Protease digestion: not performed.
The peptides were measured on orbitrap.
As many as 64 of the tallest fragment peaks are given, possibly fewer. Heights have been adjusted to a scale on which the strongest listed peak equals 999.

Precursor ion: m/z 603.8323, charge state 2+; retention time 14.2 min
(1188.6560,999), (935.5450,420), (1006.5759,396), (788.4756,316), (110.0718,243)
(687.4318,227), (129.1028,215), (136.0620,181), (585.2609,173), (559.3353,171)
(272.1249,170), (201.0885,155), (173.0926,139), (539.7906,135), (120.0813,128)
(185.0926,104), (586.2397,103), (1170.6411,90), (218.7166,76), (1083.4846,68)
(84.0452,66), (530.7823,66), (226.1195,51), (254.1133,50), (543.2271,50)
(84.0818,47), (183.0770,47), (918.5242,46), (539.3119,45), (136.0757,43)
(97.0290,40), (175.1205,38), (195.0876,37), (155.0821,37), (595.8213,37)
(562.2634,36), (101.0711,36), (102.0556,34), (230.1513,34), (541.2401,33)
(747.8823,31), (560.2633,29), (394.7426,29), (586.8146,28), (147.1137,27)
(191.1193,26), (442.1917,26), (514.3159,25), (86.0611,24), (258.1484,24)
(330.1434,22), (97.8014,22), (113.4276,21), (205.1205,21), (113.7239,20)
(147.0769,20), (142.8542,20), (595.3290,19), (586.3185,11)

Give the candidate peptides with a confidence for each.
  EAAFTKQRQK: 0.99

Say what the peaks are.
84.0452 imm E-H2O | 84.0818 imm K-NH3 | 101.0711 imm Q | 102.0556 a1 | 120.0813 imm F | 129.1028 y1-H2O | 147.1137 y1 | 173.0926 a2 | 183.0770 b2-H2O | 201.0885 b2 | 230.1513 int. TK | 254.1133 b3-H2O | 258.1484 y2-NH3 | 272.1249 b3 | 394.7426 y6^2+ | 530.7823 b9^2+ | 539.3119 y9^2+ | 559.3353 y4 | 595.3290 precursor-NH3^2+ | 687.4318 y5 | 788.4756 y6 | 918.5242 y7-NH3 | 935.5450 y7 | 1006.5759 y8

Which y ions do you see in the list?
y1, y4, y5, y6, y7, y8 and y9.

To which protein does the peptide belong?
Calmodulin-regulated spectrin-associated protein 2 (CAMSAP2, Q08AD1), residues 783 to 792.